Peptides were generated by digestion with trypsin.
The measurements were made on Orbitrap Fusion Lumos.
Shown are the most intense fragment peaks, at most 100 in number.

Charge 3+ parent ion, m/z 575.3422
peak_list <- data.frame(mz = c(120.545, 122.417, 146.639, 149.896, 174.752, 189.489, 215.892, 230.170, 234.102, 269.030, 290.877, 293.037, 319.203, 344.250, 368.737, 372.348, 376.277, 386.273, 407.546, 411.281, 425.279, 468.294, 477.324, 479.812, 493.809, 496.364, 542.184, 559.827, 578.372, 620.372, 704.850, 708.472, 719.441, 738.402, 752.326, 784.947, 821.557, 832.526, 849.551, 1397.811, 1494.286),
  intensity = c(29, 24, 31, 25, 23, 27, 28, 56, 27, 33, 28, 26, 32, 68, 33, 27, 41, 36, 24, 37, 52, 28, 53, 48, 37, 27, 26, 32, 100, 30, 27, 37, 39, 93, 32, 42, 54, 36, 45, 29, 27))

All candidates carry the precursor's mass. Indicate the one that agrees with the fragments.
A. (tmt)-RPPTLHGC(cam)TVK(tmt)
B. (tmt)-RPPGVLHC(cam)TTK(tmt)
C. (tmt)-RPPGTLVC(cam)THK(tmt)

B

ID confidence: firm
Fragment ions: [(578.37, "y3"), (738.40, "y4"), (230.17, "cleaved tag"), (821.56, "a6"), (477.32, "y2"), (425.28, "b6(2+)"), (849.55, "b6"), (376.28, "y1"), (719.44, "b5-17"), (493.81, "b7(2+)"), (832.53, "b6-17"), (386.27, "b1"), (368.74, "b5(2+)"), (319.20, "b4(2+)"), (620.37, "b4-17")]